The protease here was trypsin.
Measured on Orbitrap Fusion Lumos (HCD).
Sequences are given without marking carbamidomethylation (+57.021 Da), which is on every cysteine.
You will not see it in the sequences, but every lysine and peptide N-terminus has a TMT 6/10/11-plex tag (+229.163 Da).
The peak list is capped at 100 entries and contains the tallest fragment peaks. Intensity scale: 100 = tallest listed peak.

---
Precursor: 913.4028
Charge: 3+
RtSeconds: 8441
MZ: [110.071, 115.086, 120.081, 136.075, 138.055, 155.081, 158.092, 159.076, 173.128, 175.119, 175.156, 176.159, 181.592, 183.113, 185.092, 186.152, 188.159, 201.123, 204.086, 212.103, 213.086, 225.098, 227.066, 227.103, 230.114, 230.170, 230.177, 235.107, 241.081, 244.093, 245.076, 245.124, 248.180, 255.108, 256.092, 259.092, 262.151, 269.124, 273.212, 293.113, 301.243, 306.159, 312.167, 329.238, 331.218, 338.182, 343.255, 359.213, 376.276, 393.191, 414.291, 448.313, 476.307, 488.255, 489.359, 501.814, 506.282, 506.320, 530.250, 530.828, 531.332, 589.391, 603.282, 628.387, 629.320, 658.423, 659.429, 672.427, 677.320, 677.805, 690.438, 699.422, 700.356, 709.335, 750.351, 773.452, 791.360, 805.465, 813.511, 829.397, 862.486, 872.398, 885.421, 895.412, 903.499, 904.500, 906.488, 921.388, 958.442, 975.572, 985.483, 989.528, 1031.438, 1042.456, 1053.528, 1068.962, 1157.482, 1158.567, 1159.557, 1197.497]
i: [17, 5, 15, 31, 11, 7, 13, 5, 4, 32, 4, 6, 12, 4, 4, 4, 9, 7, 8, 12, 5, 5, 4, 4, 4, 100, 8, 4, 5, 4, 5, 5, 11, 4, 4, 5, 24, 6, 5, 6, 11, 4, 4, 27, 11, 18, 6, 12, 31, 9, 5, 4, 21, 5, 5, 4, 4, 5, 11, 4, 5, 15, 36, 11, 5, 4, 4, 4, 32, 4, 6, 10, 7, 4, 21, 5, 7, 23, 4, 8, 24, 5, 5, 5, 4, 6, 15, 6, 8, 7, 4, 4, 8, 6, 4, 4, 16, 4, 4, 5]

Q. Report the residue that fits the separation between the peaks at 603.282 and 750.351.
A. It works out to 147.069, which fits phenylalanine (F) (residue mass 147.068).

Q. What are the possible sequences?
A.
1. EEDFYEDLDRFEEN(+0.98)GTQESR | 98%

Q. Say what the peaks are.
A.
120.081 imm(F)
136.075 imm(Y)
158.092 y(1)-NH3
175.119 y(1)
230.170 cleaved tag
245.124 y(2)-NH3
262.151 y(2)
331.218 a(1)
359.213 b(1)
488.255 b(2)
603.282 b(3)
677.320 y(6)
750.351 b(4)
791.360 y(13)^2+
921.388 y(8)
1031.438 b(14)^2+
1042.456 b(6)
1157.482 b(7)
1197.497 y(10)

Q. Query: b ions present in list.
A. b1, b2, b3, b4, b6, b7 and b14.